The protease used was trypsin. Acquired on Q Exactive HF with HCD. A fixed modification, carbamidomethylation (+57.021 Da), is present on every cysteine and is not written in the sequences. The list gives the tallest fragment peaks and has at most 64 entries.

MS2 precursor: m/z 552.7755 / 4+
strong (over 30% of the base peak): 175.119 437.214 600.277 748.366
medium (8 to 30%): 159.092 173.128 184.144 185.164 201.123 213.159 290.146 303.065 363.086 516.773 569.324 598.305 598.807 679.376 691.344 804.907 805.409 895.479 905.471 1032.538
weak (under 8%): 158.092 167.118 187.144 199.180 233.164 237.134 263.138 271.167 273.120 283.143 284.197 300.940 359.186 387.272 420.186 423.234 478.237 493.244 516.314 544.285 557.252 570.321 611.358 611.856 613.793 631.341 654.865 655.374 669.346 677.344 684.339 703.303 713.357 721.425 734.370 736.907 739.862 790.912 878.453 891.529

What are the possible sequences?
  AMRPLPTQHYWNIYFDR [very strong]

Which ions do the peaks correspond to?
175.119 -> y1+ +R; 290.146 -> y2+ +D; 437.214 -> y3+ +F; 600.277 -> y4+ +Y; 713.357 -> y5+ +I; 359.186 -> b3+ +AMR; 569.324 -> b5+ +PL; 895.479 -> b8+ +PTQ; 1032.538 -> b9+ +H; 516.773 -> b9++; 598.305 -> b10++ +Y; 691.344 -> b11++ +W; 748.366 -> b12++ +N; 804.907 -> b13++ +I; 158.092 -> y1-NH3+; 273.120 -> y2-NH3+; 420.186 -> y3-NH3+; 878.453 -> b8-NH3+; 159.092 -> imm(W); 598.807 -> b10++ isotope; 805.409 -> b13++ isotope

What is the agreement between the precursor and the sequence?
We calculate m/z 552.7756, so the error is -0.3 ppm.

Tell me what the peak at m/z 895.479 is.
You are looking at b8+ at m/z 895.479, which corresponds to the first 8 residues (AMRPLPTQ), charge 1+.

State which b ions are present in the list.
b3, b5, b8, b9, b10, b11, b12 and b13.